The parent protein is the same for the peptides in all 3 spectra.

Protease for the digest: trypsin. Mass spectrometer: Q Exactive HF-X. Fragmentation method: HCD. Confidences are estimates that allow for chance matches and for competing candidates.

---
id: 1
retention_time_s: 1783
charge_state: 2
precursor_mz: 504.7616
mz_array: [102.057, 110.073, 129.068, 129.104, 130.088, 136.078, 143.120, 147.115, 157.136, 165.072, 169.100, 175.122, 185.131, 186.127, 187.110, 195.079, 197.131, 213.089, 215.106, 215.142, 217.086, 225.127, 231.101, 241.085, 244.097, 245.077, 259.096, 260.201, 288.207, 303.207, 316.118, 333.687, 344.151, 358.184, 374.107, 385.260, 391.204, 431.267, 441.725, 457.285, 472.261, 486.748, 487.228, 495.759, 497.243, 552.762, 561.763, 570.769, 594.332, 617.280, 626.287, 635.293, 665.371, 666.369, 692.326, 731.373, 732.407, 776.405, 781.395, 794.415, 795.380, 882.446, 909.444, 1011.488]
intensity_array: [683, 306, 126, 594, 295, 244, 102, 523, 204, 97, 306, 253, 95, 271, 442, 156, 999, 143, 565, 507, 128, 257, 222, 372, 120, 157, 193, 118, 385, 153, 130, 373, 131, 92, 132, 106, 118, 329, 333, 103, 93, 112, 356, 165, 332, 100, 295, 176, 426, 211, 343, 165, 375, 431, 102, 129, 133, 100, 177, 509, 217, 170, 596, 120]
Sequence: VDEAYGAGVK (99%)
Labelled peaks: 102.057 is imm. E, 129.104 is y1-18, 130.088 is y1-17, 136.078 is imm. Y, 147.115 is y1, 187.110 is a2, 215.106 is b2, 303.207 is y3, 316.118 is int(DEA), 344.151 is b3, 431.267 is y5, 495.759 is prec-18^2, 594.332 is y6, 665.371 is y7, 776.405 is y8-18, 794.415 is y8, 909.444 is y9

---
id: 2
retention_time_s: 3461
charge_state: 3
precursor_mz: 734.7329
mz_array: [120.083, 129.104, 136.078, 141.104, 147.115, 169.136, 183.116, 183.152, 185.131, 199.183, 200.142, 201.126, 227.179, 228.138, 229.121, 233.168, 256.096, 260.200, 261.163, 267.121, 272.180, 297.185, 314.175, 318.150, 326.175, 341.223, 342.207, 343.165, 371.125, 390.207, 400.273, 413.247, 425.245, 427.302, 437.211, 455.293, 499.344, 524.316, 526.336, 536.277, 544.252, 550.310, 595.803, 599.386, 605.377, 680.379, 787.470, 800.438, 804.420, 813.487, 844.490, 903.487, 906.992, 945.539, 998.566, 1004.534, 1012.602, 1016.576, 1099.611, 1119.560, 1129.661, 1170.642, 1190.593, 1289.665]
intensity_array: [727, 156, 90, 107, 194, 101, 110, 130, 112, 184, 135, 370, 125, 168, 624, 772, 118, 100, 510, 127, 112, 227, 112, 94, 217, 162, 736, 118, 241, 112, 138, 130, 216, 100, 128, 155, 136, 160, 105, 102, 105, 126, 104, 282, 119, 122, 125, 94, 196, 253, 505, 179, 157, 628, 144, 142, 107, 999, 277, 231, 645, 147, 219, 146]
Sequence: FLEPIDVVVADGFGEDVPRK (99%)
Labelled peaks: 120.083 is imm. F, 129.104 is y1-18, 147.115 is y1, 233.168 is a2, 261.163 is b2, 314.175 is int(DVV), 326.175 is int(PID), 343.165 is int(VADG), 390.207 is b3, 400.273 is y3, 413.247 is int(DVVV), 425.245 is int(PIDV), 499.344 is y4, 524.316 is int(PIDVV), 595.803 is y11^2, 800.438 is y7, 906.992 is y17^2, 1004.534 is y9, 1119.560 is y10, 1190.593 is y11, 1289.665 is y12

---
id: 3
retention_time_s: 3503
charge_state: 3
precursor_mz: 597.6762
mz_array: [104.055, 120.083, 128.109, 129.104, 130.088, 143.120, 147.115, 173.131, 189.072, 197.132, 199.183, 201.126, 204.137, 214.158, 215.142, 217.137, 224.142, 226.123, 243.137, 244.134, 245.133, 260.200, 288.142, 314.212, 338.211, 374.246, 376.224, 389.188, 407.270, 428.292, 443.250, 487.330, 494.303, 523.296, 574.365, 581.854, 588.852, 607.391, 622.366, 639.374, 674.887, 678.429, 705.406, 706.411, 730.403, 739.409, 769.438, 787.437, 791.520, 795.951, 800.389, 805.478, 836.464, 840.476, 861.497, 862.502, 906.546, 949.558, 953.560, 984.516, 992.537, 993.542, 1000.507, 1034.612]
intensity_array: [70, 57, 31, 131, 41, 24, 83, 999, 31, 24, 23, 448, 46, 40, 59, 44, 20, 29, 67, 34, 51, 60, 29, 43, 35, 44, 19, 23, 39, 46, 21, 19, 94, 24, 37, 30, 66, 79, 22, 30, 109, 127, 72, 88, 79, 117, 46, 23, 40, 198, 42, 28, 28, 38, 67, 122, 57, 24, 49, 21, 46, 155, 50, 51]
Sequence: SLLEADKQDLALSFLK (99%)
Labelled peaks: 120.083 is imm. F, 129.104 is y1-18, 130.088 is y1-17, 147.115 is y1, 173.131 is a2, 201.126 is b2, 204.137 is y3^2, 215.142 is int(LE-28), 243.137 is int(LE), 244.134 is int(DK), 260.200 is y2, 314.212 is b3, 407.270 is y3, 494.303 is y4, 581.854 is y10^2, 607.391 is y5, 639.374 is y11^2, 674.887 is y12^2, 678.429 is y6, 730.403 is y13-18^2, 739.409 is y13^2, 787.437 is y14-17^2, 791.520 is y7, 795.951 is y14^2, 906.546 is y8, 1000.507 is b9, 1034.612 is y9
Another precursor seems to contribute: SIMGVMSLGIGK [z=2] - 374.246 is y4, 389.188 is b4, 487.330 is y5, 574.365 is y6, 705.406 is y7, 861.497 is y9, 992.537 is y10

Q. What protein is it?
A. Phosphoglycerate kinase (pgk, A0A1D2KJJ8, Brochothrix thermosphacta).

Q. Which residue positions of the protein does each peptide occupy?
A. VDEAYGAGVK (91-100), SLLEADKQDLALSFLK (236-251), FLEPIDVVVADGFGEDVPRK (260-279).

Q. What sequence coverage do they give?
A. In residues: 46 of 393, or 12%.